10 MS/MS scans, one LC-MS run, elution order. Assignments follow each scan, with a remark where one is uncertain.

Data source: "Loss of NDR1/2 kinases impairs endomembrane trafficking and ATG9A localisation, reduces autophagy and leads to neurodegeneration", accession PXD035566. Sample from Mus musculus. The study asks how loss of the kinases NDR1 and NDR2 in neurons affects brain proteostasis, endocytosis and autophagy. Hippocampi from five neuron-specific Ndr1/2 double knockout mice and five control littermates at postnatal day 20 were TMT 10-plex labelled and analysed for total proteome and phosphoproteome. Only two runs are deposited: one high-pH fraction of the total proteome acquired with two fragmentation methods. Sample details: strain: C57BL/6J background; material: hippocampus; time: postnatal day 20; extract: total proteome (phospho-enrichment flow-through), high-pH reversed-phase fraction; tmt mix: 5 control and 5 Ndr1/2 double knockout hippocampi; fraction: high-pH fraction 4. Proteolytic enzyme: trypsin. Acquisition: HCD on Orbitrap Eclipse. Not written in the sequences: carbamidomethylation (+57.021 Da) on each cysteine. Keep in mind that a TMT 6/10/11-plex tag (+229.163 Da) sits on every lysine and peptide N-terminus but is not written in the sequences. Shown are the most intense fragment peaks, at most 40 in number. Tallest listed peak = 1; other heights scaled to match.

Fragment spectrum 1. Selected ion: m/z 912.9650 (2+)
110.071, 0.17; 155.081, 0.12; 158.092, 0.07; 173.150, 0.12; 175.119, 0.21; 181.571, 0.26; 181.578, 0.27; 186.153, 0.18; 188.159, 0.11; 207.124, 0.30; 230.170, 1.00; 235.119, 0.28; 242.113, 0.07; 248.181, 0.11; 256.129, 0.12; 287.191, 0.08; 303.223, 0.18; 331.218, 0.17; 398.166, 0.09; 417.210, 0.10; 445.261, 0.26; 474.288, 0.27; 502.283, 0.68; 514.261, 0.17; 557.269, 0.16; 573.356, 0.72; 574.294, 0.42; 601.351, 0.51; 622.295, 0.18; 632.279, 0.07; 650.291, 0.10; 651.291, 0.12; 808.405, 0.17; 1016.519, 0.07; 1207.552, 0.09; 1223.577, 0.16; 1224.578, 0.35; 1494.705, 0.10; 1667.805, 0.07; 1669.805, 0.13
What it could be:
  TGGGVPGSSSPHPGTGSR selected as M+1: high, 90%
Modifications: only the fixed ones; Monoisotopic mass: 1822.9125 Da
Peak labels:
* 110.07 = immonium H
* 158.09 = y1-NH3
* 175.12 = y1
* 230.17 = intact tag
* 242.11 = internal-PGS
* 256.13 = internal-PGT
* 303.22 = a1
* 331.22 = b1
* 445.26 = b3
* 474.29 = a4
* 502.28 = b4
* 557.27 = y6-NH3
* 573.36 = a5
* 574.29 = y6
* 601.35 = b5
* 808.41 = y8
* 1016.52 = b10
* 1223.58 = y13
* 1224.58 = y13 isotope

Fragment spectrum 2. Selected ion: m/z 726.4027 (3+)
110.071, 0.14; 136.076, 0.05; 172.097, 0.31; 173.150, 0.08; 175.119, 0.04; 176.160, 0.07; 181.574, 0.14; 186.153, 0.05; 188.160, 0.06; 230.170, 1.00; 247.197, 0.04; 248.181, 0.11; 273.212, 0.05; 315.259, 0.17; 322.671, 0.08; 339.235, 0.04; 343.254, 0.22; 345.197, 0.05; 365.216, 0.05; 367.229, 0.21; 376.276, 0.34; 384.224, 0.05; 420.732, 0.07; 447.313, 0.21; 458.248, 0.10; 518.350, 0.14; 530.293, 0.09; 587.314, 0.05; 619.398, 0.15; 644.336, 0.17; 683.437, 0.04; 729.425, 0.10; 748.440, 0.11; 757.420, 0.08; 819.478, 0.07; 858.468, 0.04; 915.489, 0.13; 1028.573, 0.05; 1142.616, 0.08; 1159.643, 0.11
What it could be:
  DLEVPGYRQ(+0.98)ERVEK: low, 45%
Peak labels:
* 136.08 = immonium Y
* 230.17 = intact tag
* 345.20 = b1
* 376.28 = y1
* 587.31 = b3
* 1142.62 = b8-NH3
* 1159.64 = b8

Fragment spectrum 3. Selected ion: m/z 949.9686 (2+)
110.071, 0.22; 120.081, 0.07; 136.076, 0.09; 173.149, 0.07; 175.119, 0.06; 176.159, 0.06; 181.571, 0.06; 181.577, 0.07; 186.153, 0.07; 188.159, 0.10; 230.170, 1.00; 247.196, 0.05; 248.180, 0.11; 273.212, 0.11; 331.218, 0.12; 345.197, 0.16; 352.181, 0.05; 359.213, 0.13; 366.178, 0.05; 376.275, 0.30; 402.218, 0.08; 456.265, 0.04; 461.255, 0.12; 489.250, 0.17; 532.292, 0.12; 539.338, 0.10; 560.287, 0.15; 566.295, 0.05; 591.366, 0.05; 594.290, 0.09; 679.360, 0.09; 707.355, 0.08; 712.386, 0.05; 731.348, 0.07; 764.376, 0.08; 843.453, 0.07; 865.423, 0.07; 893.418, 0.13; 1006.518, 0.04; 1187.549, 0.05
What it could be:
  DGSAFGEYGGW(+3.99)YK: high, 90%
Modifications: oxidation to kynurenine on W11; Monoisotopic mass: 1897.9252 Da
Peak labels:
* 120.08 = immonium F
* 136.08 = immonium Y
* 230.17 = intact tag
* 345.20 = b1
* 376.28 = y1
* 402.22 = b2
* 461.26 = a3
* 489.25 = b3
* 532.29 = a4
* 539.34 = y2
* 560.29 = b4
* 679.36 = a5
* 707.36 = b5
* 712.39 = y3-NH3
* 764.38 = b6
* 843.45 = y5
* 865.42 = a7
* 893.42 = b7
* 1006.52 = y6

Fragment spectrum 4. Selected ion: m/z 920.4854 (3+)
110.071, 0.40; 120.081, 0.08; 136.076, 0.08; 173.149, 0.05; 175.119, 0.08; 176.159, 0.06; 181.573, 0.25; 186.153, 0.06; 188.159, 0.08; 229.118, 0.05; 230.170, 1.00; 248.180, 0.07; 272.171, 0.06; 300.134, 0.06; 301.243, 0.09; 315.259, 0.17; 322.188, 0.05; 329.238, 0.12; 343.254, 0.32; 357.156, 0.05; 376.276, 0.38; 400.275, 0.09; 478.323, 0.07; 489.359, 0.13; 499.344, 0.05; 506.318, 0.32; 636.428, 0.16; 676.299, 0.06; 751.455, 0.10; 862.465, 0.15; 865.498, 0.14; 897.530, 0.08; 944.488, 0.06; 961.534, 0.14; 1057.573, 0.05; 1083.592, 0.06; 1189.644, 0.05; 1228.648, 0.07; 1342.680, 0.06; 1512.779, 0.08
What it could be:
  LYPW(+15.99)GVVEVENPEHNDFLK: moderate, 65%
  LYP(+15.99)WGVVEVENPEHNDFLK: very low, 5%
Peak labels (best match):
* 110.07 = immonium H
* 120.08 = immonium F
* 136.08 = immonium Y
* 229.12 = internal-VE
* 230.17 = intact tag
* 300.13 = internal-PW(+15.99)
* 315.26 = a1
* 343.25 = b1
* 357.16 = internal-PW(+15.99)G
* 376.28 = y1
* 478.32 = a2
* 489.36 = y2
* 506.32 = b2
* 636.43 = y3
* 751.46 = y4
* 862.47 = b5
* 865.50 = y5
* 961.53 = b6
* 1189.64 = b8
* 1228.65 = y8

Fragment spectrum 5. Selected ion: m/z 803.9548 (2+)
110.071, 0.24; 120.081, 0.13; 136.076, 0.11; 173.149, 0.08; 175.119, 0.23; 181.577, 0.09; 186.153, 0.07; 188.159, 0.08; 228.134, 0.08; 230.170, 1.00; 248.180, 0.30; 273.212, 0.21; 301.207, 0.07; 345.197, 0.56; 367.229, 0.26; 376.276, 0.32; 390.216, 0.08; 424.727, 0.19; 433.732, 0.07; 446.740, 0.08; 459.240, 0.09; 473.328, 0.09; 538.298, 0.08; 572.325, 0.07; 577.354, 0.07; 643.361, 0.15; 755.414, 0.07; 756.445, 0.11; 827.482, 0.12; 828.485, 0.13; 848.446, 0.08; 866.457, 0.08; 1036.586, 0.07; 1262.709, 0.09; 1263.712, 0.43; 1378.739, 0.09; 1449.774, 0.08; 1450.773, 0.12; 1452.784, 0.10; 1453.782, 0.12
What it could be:
  N(+0.98)NIALALEVTYR: very high, 99%
Modifications: deamidation on N1; Monoisotopic mass: 1605.8929 Da
Peak labels:
* 136.08 = immonium Y
* 175.12 = y1
* 230.17 = intact tag
* 345.20 = b1
* 459.24 = b2
* 538.30 = y4
* 572.33 = b3
* 643.36 = b4
* 756.45 = b5
* 827.48 = b6
* 1262.71 = y11

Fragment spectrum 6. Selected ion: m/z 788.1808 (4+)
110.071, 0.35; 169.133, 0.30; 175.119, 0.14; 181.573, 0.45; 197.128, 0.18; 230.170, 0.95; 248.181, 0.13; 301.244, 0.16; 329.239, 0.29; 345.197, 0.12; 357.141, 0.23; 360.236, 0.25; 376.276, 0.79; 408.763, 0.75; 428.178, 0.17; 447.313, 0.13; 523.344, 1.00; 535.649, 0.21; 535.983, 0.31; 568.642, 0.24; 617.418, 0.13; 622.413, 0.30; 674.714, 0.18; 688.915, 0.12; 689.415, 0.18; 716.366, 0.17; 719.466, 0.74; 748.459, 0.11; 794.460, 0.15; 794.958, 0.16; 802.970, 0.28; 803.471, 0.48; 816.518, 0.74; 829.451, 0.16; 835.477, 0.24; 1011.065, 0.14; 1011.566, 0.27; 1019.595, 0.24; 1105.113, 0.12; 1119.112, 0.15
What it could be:
  VPRVS(+79.97)LERLDLDLTSDSQPPVFK: moderate, 65%
Peak labels:
* 169.13 = internal-PV-CO
* 197.13 = internal-PV
* 230.17 = intact tag
* 301.24 = a1
* 329.24 = b1
* 360.24 = y4++
* 376.28 = y1
* 408.76 = y5++
* 428.18 = internal-DSQP
* 523.34 = y2
* 622.41 = y3
* 688.92 = b10-H3PO4++
* 689.42 = b10-H3PO4++ isotope
* 719.47 = y4
* 802.97 = b12-H3PO4++
* 803.47 = b12-H3PO4++ isotope
* 816.52 = y5
* 829.45 = y13-H2O++
* 1011.07 = b16-H3PO4++
* 1011.57 = b16-H3PO4++ isotope

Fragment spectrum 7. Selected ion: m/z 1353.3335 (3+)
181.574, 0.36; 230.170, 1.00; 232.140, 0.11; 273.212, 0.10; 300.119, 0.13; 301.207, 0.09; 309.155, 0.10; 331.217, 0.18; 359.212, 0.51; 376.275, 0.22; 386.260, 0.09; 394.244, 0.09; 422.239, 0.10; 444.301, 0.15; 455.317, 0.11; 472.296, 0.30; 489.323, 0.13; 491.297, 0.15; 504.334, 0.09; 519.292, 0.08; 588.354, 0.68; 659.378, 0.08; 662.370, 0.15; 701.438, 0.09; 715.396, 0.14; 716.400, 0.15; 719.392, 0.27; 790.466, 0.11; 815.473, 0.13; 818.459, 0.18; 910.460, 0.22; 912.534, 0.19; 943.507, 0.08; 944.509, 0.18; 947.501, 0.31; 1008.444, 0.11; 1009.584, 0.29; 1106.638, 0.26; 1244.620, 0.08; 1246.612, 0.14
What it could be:
  AM(+15.99)ASINERPIIFALSNPTAQAECTAEDAYTLTEGR selected as M+1: low, 60%
Peak labels:
* 230.17 = intact tag
* 232.14 = y2
* 273.21 = a1
* 301.21 = b1
* 719.39 = b5
* 910.46 = y8
* 1008.44 = y9-NH3

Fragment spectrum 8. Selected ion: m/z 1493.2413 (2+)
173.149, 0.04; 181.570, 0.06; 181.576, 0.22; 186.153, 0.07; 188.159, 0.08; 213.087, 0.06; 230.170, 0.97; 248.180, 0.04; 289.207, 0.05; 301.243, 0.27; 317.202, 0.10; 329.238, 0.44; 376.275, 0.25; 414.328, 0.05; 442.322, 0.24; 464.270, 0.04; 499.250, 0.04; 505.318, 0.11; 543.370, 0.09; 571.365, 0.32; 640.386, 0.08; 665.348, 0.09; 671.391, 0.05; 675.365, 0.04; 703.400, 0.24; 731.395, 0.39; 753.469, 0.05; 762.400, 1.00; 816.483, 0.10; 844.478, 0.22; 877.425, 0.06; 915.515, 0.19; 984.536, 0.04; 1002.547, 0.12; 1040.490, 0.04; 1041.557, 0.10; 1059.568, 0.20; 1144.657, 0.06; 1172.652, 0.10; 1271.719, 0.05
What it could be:
  VLECLASGIVM(+15.99)PDGSGIYDPCEK selected as M+1: very high, 98%
Modifications: oxidation on M11; Monoisotopic mass: 2983.4747 Da
Peak labels:
* 213.09 = internal-PD
* 230.17 = intact tag
* 301.24 = a1
* 329.24 = b1
* 376.28 = y1
* 414.33 = a2
* 442.32 = b2
* 505.32 = y2
* 543.37 = a3
* 571.37 = b3
* 665.35 = y3
* 703.40 = a4
* 731.40 = b4
* 762.40 = y4
* 816.48 = a5
* 844.48 = b5
* 877.43 = y5
* 915.52 = b6
* 984.54 = b7-H2O
* 1002.55 = b7
* 1040.49 = y6
* 1041.56 = b8-H2O
* 1059.57 = b8
* 1144.66 = a9
* 1172.65 = b9
* 1271.72 = b10

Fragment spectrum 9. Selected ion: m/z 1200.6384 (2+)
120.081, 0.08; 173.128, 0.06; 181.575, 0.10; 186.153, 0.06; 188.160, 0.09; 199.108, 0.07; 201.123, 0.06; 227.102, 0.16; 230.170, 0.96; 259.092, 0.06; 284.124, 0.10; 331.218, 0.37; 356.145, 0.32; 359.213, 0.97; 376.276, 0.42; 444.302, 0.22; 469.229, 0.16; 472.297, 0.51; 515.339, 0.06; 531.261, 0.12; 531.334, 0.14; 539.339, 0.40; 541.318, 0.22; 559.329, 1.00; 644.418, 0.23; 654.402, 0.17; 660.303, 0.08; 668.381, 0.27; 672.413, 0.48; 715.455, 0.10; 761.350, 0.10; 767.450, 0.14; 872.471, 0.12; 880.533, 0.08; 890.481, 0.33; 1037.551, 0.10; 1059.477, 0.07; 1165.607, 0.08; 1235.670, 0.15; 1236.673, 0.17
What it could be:
  EISLW(+31.99)FQPEELVEYK: high, 90%
Modifications: dioxidation on W5; Monoisotopic mass: 2399.2666 Da
Peak labels:
* 120.08 = immonium F
* 173.13 = internal-IS-CO
* 199.11 = internal-PE-CO
* 201.12 = internal-IS
* 227.10 = internal-PE
* 230.17 = intact tag
* 259.09 = internal-EE
* 331.22 = a1
* 356.15 = internal-PEE
* 359.21 = b1
* 376.28 = y1
* 444.30 = a2
* 469.23 = internal-PEEL
* 472.30 = b2
* 531.33 = a3
* 539.34 = y2
* 541.32 = b3-H2O
* 559.33 = b3
* 644.42 = a4
* 654.40 = b4-H2O
* 668.38 = y3
* 672.41 = b4
* 767.45 = y4
* 872.47 = b5-H2O
* 880.53 = y5
* 890.48 = b5
* 1037.55 = b6
* 1165.61 = b7
* 1235.67 = y8
* 1236.67 = y8 isotope

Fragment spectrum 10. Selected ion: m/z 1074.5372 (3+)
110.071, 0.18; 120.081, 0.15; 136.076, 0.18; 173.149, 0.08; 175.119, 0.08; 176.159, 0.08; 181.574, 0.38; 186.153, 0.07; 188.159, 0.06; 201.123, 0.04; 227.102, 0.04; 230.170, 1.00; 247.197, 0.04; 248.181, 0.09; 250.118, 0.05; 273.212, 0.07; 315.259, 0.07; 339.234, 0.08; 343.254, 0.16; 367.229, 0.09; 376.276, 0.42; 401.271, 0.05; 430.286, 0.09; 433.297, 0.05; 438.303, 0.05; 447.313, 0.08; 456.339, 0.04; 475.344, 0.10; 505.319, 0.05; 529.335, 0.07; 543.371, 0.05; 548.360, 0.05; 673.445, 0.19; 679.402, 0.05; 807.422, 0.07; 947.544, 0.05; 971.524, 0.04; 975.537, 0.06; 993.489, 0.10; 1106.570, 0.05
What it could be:
  WIYDGELEDTYHEFFVASDPTVK selected as M+2: high, 90%
Modifications: only the fixed ones; Monoisotopic mass: 3218.5854 Da
Peak labels:
* 110.07 = immonium H
* 120.08 = immonium F
* 136.08 = immonium Y
* 230.17 = intact tag
* 376.28 = y1
* 475.34 = y2
* 529.34 = b2
* 673.45 = y4
* 807.42 = b4
* 993.49 = b6
* 1106.57 = b7